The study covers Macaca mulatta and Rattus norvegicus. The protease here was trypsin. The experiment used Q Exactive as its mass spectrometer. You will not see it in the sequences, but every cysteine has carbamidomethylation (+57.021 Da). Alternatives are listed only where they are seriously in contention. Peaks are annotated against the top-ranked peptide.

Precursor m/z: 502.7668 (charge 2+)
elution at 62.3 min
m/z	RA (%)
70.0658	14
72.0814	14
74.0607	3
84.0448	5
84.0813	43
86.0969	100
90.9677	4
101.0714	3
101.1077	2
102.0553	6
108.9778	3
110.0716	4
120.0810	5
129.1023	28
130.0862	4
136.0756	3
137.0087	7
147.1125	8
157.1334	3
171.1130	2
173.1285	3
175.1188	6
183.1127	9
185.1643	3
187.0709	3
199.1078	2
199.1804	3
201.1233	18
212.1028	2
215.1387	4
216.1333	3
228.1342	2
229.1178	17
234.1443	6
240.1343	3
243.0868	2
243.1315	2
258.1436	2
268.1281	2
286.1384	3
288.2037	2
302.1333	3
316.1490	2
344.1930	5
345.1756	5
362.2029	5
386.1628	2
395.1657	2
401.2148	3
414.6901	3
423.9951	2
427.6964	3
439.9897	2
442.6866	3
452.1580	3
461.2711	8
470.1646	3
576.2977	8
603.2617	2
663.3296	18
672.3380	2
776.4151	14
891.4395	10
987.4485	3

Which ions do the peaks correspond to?
86.0969 immonium L/I | 84.0813 immonium K-NH3 | 129.1023 y(1)-H2O | 201.1233 a(2) | 663.3296 y(6) | 229.1178 b(2) | 72.0814 immonium V | 776.4151 y(7) | 891.4395 y(8) | 147.1125 y(1) | 461.2711 y(4) | 576.2977 y(5) | 234.1443 y(2) | 84.0448 immonium Q-NH3 | 362.2029 y(3) | 345.1756 y(3)-NH3 | 344.1930 y(3)-H2O | 130.0862 y(1)-NH3 | 216.1333 y(2)-H2O | 302.1333 int. SN(deam)V | 101.0714 immonium Q | 316.1490 int. DLS | 228.1342 int. VQ | 101.1077 immonium K

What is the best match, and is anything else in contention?
#1 LDLSN(deam)VQSK - almost certain

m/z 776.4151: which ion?
The annotation at m/z 776.4151 is y(7), which stands for the last 7 residues (LSNVQSK), charge 1+.

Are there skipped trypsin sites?
The peptide contains none.

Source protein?
Microtubule-associated protein tau (MAPT, P57786, Macaca mulatta), residues 300 to 308; it is shared, with other genes numbering 2.

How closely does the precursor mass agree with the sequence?
Theoretical m/z 502.7666; mass error +0.5 ppm.